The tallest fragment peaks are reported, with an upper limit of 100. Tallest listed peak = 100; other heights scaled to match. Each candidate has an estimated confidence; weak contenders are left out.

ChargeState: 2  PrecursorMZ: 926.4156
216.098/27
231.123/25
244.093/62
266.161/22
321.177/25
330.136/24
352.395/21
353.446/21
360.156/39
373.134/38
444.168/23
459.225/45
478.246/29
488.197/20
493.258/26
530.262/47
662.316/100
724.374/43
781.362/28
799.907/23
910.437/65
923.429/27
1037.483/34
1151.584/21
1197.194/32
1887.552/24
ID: NEEAEELNNNTTTASSK
How sure: 0.90
Formula: C72H118N22O35 | Mass error: +2.0 ppm | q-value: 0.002 | Observed mass: 1850.817 Da | Stretches of unproven order: N1-E2, E5-L7, N9-T12, T13-A14, S15-K17
Marked peaks: 216.098 a2, 244.093 b2, 321.177 y3, 373.134 b3, 444.168 b4, 493.258 y5, 923.429 y9, 1037.483 y10

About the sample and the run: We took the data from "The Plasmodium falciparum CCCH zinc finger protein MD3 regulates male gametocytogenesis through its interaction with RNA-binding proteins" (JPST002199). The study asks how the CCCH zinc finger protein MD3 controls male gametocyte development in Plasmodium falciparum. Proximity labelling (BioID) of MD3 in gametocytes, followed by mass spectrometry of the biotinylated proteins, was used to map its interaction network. The sample: organism: Plasmodium falciparum. The digesting enzyme was trypsin. Fragmented using HCD.